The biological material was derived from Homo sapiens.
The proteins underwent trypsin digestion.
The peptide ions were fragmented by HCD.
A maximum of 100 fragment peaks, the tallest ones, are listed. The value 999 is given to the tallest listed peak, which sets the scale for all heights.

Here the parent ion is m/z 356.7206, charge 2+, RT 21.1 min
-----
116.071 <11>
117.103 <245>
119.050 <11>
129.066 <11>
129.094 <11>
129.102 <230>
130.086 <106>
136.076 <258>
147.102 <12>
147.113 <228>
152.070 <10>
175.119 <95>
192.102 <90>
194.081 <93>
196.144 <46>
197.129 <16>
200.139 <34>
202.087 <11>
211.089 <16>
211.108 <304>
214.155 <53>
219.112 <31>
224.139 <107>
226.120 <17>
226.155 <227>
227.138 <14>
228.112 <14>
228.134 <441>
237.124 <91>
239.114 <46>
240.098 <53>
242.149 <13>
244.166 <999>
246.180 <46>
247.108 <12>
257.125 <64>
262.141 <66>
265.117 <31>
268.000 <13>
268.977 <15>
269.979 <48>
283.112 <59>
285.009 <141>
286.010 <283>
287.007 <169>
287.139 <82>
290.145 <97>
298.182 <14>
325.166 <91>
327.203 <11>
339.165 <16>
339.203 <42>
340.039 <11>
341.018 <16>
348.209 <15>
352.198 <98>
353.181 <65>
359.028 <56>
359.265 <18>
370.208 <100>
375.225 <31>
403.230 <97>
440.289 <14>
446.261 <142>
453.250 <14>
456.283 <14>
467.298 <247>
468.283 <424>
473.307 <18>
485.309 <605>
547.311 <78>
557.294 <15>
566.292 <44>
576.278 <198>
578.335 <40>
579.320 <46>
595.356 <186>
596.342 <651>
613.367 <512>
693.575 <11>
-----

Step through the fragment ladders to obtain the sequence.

The precursor m/z of 356.7206 at charge 2+ translates to a neutral mass of 711.427 Da.

y series, read from the C-terminus, beginning at water plus a proton (19.018):
y1 147.113: +128.095 = K
y2 244.166: +97.053 = P
y4 485.309: +241.143 = perhaps L/I + Q (order unknown)
y5 613.367: +128.058 = Q
The last y ion falls 99.07 short of MH+, which corresponds to V

Putting the steps together: VQ<241.143>PK. This is not a full sequence.

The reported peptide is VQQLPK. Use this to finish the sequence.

QL accounts for the 241.143 gap (calc. 241.143).
Peptide mass: 711.428 Da (calculated).

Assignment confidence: fairly confident, 95%
Peak labels: 244.166 (y_2), 596.342 (y_5-NH3), 485.309 (y_4), 613.367 (y_5), 228.134 (b_2), 468.283 (y_4-NH3), 211.108 (b_2-NH3), 467.298 (y_4-H2O), 129.102 (y_1-H2O), 147.113 (y_1), 226.155 (y_2-H2O), 130.086 (y_1-NH3), 370.208 (int(QQL)), 257.125 (int(QQ)), 214.155 (int(QL-CO)), 339.203 (int(QLP)), 200.139 (a_2), 339.165 (b_3-NH3), 348.209 (prec-NH3 2+), 227.138 (y_2-NH3), 242.149 (int(QL))